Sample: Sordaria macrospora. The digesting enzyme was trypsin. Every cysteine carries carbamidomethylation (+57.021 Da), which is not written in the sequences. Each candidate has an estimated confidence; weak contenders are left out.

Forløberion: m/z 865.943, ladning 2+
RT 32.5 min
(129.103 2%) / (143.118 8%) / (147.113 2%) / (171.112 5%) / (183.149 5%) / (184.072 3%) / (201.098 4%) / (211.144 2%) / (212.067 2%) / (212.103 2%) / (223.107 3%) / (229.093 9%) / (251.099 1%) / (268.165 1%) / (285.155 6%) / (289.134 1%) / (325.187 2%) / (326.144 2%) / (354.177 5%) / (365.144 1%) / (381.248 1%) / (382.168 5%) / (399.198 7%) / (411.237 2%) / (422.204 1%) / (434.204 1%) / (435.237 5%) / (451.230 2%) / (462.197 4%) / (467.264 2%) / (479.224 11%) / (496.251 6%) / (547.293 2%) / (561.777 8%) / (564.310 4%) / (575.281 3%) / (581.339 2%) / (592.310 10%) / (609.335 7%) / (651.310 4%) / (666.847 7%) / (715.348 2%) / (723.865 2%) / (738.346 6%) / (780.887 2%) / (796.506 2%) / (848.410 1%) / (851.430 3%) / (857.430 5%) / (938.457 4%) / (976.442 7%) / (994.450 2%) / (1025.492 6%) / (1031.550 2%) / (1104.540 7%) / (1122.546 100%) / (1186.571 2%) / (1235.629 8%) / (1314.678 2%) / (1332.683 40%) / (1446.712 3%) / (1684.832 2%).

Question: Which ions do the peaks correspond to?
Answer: 147.113 -> y1, 435.237 -> y3, 651.310 -> y5, 738.346 -> y6, 851.430 -> y7, 938.457 -> y8, 1025.492 -> y9, 1122.546 -> y10, 561.777 -> y10^2, 1235.629 -> y11, 1332.683 -> y12, 666.847 -> y12^2, 1446.712 -> y13, 723.865 -> y13^2, 780.887 -> y14^2, 171.112 -> b2, 285.155 -> b3, 399.198 -> b4, 496.251 -> b5, 609.335 -> b6, 129.103 -> y1-H2O, 1104.540 -> y10-H2O, 1314.678 -> y12-H2O, 715.348 -> y13-NH3^2, 382.168 -> b4-NH3, 479.224 -> b5-NH3, 592.310 -> b6-NH3, 143.118 -> a2, 581.339 -> a6, 857.430 -> parent-NH3^2, 183.149 -> int. PL-CO, 201.098 -> int. NN-CO, 211.144 -> int. PL, 212.103 -> int. NP, 229.093 -> int. NN, 289.134 -> int. CK, 325.187 -> int. NPL, 326.144 -> int. NNP

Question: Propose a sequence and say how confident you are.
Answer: GINNPLPSSLSSECKK - 99%

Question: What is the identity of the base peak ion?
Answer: Ion y10 is the peak at m/z 1122.546: the last 10 residues (PSSLSSECKK), charge 1+.

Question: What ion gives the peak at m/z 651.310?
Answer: m/z 651.310: y5, the last 5 residues (SECKK), charge 1+.

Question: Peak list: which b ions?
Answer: b2, b3, b4, b5 and b6.

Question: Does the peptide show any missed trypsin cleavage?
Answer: The missed-cleavage count is 1, with no cut after K15.